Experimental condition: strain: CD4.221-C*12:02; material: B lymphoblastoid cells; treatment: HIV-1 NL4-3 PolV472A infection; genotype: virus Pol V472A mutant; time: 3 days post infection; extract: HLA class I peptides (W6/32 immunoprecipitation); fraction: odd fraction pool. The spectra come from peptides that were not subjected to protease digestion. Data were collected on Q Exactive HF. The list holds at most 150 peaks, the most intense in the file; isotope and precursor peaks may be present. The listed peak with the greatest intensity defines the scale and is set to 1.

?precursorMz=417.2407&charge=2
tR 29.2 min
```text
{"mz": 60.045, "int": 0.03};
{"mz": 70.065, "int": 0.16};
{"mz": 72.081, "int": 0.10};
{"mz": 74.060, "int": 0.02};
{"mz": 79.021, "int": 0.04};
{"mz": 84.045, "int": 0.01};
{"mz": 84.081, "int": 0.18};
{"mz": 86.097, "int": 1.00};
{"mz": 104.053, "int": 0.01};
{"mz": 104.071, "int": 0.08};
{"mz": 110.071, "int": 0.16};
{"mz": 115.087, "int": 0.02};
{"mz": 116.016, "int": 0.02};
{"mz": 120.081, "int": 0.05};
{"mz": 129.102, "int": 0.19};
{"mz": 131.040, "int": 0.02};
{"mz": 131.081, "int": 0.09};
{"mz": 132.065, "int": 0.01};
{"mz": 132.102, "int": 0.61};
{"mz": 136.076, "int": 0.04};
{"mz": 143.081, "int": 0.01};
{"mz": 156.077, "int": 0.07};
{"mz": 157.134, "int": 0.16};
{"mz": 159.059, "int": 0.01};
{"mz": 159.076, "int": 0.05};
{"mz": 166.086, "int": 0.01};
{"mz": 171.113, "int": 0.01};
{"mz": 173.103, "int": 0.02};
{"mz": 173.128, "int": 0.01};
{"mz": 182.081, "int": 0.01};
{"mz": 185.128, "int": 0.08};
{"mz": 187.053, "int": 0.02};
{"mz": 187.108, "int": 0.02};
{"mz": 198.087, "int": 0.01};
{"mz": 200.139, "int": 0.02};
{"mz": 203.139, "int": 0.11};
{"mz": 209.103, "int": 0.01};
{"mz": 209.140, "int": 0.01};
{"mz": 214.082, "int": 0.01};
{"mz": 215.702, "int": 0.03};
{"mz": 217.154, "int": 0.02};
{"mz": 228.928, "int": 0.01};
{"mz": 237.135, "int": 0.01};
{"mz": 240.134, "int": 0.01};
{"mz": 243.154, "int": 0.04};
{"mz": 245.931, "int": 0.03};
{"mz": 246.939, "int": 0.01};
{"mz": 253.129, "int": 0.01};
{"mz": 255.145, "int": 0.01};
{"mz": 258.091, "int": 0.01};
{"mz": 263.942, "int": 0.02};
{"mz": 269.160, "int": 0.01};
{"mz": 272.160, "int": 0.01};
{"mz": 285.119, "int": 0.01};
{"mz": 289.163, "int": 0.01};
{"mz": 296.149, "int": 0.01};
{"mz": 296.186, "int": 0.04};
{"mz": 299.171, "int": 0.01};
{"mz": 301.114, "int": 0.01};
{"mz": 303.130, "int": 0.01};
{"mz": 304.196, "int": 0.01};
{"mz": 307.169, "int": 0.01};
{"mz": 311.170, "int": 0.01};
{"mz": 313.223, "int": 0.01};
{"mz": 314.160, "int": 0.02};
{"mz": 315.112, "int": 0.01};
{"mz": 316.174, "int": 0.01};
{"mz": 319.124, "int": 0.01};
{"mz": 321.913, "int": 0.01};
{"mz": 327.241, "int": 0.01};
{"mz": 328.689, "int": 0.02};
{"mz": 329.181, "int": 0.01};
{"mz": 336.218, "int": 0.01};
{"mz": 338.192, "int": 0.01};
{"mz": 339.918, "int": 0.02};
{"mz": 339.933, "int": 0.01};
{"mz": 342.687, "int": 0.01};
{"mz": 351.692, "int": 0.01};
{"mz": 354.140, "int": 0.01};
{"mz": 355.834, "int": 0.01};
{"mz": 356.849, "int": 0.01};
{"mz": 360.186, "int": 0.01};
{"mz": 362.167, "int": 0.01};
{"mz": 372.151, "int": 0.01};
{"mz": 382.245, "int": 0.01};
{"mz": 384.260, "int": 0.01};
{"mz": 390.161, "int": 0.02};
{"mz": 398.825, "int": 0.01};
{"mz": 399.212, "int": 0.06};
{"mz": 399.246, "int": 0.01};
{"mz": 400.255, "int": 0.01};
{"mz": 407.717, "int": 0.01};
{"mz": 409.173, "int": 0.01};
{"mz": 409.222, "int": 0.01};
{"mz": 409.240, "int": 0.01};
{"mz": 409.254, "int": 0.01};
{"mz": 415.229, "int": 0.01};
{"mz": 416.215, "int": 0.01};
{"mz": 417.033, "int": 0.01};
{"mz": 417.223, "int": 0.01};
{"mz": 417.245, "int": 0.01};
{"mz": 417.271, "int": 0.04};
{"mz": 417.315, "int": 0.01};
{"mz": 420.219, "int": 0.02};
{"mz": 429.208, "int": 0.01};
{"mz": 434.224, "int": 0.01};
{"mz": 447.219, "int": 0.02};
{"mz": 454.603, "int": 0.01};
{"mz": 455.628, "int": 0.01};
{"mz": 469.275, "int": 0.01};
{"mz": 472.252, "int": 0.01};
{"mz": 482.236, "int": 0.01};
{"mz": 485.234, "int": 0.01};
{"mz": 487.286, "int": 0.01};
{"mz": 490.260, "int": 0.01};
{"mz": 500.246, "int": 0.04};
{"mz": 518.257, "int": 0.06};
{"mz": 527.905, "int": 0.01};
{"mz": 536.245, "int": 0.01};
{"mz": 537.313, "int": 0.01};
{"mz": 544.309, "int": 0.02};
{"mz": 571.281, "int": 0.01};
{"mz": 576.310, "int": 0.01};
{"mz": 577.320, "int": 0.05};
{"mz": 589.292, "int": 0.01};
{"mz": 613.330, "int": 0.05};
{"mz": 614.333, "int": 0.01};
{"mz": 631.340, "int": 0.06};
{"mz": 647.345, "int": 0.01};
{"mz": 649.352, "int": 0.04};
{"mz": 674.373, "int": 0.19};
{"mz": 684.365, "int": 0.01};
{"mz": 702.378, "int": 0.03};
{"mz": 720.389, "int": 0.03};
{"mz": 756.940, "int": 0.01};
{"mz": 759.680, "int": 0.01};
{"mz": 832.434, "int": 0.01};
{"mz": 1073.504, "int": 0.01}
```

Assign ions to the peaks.
y1 (132.102), y2 (203.139), y5 (434.224), y7 (649.352), y8 (720.389), b2 (185.128), b3 (313.223), b4 (400.255), b5 (487.286), b6 (544.309), b7 (631.340), b7²⁺ (316.174), b8 (702.378), b8²⁺ (351.692), y3-H2O (272.160), y4-H2O (329.181), b4-H2O (382.245), b5-H2O (469.275), b7-H2O (613.330), b7-H2O²⁺ (307.169), b8-H2O (684.365), b8-H2O²⁺ (342.687), a2 (157.134), int SA-CO (131.081), int SA (159.076), int AK (200.139), int SGSA (303.130), int SSGS (319.124), int KSSG (360.186), imm. S (60.045), imm. K-NH3 (84.081), imm. L/I (86.097), b7-H2O+i (614.333)

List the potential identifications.
1) LAKSSGSAL [99%]

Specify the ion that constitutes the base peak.
The m/z 86.097 peak is imm. L/I, meaning the immonium ion of leucine or isoleucine.

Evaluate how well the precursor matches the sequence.
The theoretical m/z is 417.2400, which gives an error of +1.7 ppm.

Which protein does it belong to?
GDP-L-fucose synthase (GFUS, Q13630, Homo sapiens), residues 197 to 205.

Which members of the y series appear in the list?
y1, y2, y5, y7 and y8.